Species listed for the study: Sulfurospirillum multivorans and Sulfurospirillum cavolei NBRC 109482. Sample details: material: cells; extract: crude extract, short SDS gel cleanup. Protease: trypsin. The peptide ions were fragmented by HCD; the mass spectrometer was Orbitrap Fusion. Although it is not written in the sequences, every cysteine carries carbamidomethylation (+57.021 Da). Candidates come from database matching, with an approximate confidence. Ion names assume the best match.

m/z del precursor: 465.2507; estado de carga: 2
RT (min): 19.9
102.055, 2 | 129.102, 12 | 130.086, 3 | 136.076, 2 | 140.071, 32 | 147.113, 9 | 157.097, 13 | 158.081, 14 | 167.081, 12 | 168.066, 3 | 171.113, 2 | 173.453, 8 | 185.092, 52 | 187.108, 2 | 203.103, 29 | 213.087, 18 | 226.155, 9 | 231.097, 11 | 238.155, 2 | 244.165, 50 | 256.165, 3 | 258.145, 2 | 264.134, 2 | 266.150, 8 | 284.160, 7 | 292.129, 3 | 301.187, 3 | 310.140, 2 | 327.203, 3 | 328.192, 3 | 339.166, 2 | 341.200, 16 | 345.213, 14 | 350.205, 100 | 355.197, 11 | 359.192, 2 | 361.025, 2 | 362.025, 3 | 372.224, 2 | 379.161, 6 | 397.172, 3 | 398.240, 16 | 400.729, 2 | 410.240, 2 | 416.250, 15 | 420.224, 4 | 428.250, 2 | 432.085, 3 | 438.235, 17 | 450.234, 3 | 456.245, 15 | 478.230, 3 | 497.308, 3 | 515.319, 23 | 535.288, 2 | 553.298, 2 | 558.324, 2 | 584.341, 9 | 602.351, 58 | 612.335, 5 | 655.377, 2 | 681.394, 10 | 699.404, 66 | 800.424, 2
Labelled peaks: 147.113 (y1) | 244.165 (y2) | 345.213 (y3) | 416.250 (y4) | 515.319 (y5) | 602.351 (y6) | 699.404 (y7) | 350.205 (y7++) | 400.729 (y8++) | 231.097 (b2) | 129.102 (y1-H2O) | 130.086 (y1-NH3) | 226.155 (y2-H2O) | 327.203 (y3-H2O) | 398.240 (y4-H2O) | 497.308 (y5-H2O) | 584.341 (y6-H2O) | 681.394 (y7-H2O) | 341.200 (y7-H2O++) | 213.087 (b2-H2O) | 310.140 (b3-H2O) | 397.172 (b4-H2O) | 102.055 (a1) | 203.103 (a2) | 456.245 (precursor-H2O++) | 157.097 (internal PS-CO) | 167.081 (internal PS-H2O) | 171.113 (internal VA) | 185.092 (internal PS) | 187.108 (internal SV) | 258.145 (internal SVA) | 266.150 (internal PSV-H2O) | 284.160 (internal PSV) | 355.197 (internal PSVA) | 359.192 (internal SVAT) | 553.298 (internal PSVATP)
First choice: ETPSVATPK
Confidence: secure
Alternatives: none
Chemical formula: C40H68N10O15
Monoisotopic mass: 928.4866 Da
Matched intensity: 82%
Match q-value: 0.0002
Protein match: RNA-binding domain-containing protein (SMUL_1975, A0AA86E035)
Location: 127-135